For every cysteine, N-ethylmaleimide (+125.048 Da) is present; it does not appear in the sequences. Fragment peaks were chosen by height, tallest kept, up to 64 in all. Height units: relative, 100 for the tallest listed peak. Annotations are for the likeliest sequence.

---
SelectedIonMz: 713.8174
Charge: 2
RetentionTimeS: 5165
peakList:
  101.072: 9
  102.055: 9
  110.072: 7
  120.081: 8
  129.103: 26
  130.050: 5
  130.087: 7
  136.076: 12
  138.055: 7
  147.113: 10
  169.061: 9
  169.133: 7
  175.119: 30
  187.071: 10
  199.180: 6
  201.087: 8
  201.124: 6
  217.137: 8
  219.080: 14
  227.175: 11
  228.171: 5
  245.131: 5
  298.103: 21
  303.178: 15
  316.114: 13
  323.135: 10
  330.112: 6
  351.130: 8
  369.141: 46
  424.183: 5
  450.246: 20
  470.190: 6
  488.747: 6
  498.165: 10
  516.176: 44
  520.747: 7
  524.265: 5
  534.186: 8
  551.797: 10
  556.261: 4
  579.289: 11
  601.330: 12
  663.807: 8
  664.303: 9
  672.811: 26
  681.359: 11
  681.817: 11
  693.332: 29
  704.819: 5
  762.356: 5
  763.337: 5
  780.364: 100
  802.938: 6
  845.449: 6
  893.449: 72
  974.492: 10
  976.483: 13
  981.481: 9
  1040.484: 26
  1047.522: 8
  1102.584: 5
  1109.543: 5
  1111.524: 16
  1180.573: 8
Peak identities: 101.07 is Imm-Q | 102.06 is a1 | 120.08 is Imm-F | 169.06 is b2-H2O | 175.12 is y1 | 187.07 is b2 | 201.09 is internal EA | 201.12 is internal LS | 219.08 is internal AM(ox) | 298.10 is b3-H2O | 303.18 is y2 | 316.11 is b3 | 369.14 is b4-H2O | 450.25 is y3 | 470.19 is b5-CH4SO | 488.75 is y8-CH4SO++ | 516.18 is b5-H2O | 520.75 is y8++ | 524.27 is y9-CH4SO++ | 534.19 is b5 | 556.26 is y9++ | 579.29 is y4 | 681.82 is precursor-CH4SO++ | 693.33 is y5 | 762.36 is y6-H2O | 763.34 is y6-NH3 | 780.36 is y6 | 893.45 is y7 | 976.48 is y8-CH4SO | 1040.48 is y8 | 1047.52 is y9-CH4SO | 1111.52 is y9
Best hit: EGEAM(ox)LSNEFQR (almost certain, 99%)
PTMs: oxidation on M5
Formula: C58H91N17O23S
Calculated mass: 1425.6194 Da
Error: +0.6 ppm
Matched intensity: 68%
Protein match: phosphoinositide 5-phosphatase (Synj, Q5U0V7)
Neutral mass: 1425.620 Da

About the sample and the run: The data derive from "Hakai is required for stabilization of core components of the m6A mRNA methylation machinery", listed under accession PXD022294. The specimen is from Drosophila melanogaster. Sample conditions: strain: S2R+; material: cells; genotype: control knockdown (lacZ dsRNA). Proteolytic enzyme: trypsin. For these measurements the instrument was Q Exactive Plus and fragmentation was done by HCD.